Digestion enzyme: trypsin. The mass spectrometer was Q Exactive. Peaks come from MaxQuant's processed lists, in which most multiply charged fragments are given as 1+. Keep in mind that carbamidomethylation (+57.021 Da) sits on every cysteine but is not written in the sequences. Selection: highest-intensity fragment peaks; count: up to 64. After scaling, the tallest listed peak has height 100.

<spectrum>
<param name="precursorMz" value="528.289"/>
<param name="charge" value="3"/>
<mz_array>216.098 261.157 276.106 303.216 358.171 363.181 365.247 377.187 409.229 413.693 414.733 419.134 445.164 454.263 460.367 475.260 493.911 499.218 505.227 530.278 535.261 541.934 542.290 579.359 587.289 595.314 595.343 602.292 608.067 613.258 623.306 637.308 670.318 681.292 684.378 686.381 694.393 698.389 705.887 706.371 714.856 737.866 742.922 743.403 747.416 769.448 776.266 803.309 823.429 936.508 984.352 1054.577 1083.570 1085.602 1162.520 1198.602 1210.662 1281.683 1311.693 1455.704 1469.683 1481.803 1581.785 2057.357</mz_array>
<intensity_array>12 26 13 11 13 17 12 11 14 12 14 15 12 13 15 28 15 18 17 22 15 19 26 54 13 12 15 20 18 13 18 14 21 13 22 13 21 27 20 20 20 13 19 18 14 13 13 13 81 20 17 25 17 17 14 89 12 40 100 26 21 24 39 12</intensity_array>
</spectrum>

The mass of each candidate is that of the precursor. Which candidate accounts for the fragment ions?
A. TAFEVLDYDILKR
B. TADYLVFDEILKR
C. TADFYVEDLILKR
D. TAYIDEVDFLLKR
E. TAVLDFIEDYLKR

Choice E (TAVLDFIEDYLKR). Matched b and y ions per candidate: 3 for A, 3 for B, 3 for C, 3 for D and 11 for E.

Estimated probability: 0.99
Marked peaks: 303.22 [y2], 505.23 [int(DFIE)], 542.29 [y8^2+], 579.36 [y4], 694.39 [y5], 705.89 [y11^2+], 823.43 [y6], 936.51 [y7], 1083.57 [y8], 1198.60 [y9], 1311.69 [y10], 1481.80 [y12]